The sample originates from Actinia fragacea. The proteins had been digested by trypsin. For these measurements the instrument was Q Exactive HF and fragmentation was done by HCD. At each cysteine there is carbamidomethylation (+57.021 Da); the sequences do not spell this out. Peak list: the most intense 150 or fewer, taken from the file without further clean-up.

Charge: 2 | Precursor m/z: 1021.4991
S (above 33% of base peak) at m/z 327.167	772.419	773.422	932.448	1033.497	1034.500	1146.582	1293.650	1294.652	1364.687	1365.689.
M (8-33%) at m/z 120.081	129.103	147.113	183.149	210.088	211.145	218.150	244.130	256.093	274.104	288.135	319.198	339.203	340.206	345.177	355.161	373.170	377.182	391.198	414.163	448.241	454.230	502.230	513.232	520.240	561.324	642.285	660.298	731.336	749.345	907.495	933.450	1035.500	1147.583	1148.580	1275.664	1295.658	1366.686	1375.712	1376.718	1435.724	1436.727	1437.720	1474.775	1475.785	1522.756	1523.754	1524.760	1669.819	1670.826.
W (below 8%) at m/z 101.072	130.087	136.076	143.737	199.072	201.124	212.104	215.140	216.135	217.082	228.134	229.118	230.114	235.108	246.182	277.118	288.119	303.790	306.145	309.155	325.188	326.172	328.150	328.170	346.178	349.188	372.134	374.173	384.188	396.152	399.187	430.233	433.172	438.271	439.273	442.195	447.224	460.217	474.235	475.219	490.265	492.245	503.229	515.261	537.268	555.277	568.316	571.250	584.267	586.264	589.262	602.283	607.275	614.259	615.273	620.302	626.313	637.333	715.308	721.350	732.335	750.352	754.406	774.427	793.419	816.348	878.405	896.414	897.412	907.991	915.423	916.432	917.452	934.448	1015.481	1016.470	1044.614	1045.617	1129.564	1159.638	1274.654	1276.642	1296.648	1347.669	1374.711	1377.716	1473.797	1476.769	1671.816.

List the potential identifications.
ESGVFSAAFITCPNLETAK (confidence 99%)

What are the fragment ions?
y7 (772.419); y9 (1033.497); y11 (1293.650); y10 (1146.582); y11+i (1294.652); y9+i (1034.500); y12 (1364.687); y8 (932.448); y12+i (1365.689); y7+i (773.422); b3 (274.104); y14+i (1523.754); y10+i (1147.583); b4-H2O (355.161); y14 (1522.756); y13 (1435.724); F immonium (120.081); a4 (345.177); b8-H2O (731.336); y15+i (1670.826); b4 (373.170); y13+i (1436.727); y8+i (933.450); y15 (1669.819); y4 (448.241); b5-H2O (502.230); y11+2i (1295.658); y1-H2O (129.103); y3 (319.198); y9+2i (1035.500); y12+2i (1366.686); b8 (749.345); int SGV (244.130); y14+2i (1524.760); int FSAA (377.182); int PNLE (454.230); b3-H2O (256.093); y1 (147.113); y10+2i (1148.580); b5 (520.240); y5 (561.324); b7-H2O (660.298); int SGVF (391.198); int FSA-H2O (288.135); y13+2i (1437.720); y2 (218.150); int PN (212.104); y15+2i (1671.816); int PNLET (555.277); int FSA (306.145); y8+2i (934.448); a5 (492.245); b6-H2O (589.262); b8-H2O+i (732.335); int CPN (372.134); b9 (896.414); a8 (721.350); int SAA (230.114); b8+i (750.352); int FS (235.108); a4+i (346.178); y4-H2O (430.233); y9-NH3 (1016.470); int PNL (325.188); b2-H2O (199.072); int PNLETA (626.313); b9-H2O (878.405); y7+2i (774.427); y8-NH3 (915.423); b5-H2O+i (503.229); b2 (217.082); y1-NH3 (130.087); b9+i (897.412); y7-H2O (754.406); y12-NH3 (1347.669); y8-NH3+i (916.432); y10-NH3 (1129.564); y2-NH3 (201.124); b6 (607.275); y9-H2O (1015.481); int IT (215.140); int NL (228.134); b4+i (374.173)

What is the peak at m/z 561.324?
The signal at m/z 561.324 corresponds to y5, namely the last 5 residues (LETAK), charge 1+.

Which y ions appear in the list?
y1, y2, y3, y4, y5, y7, y8, y9, y10, y11, y12, y13, y14 and y15.

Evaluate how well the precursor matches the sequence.
The deviation from the calculated m/z of 1021.4986 is +0.5 ppm.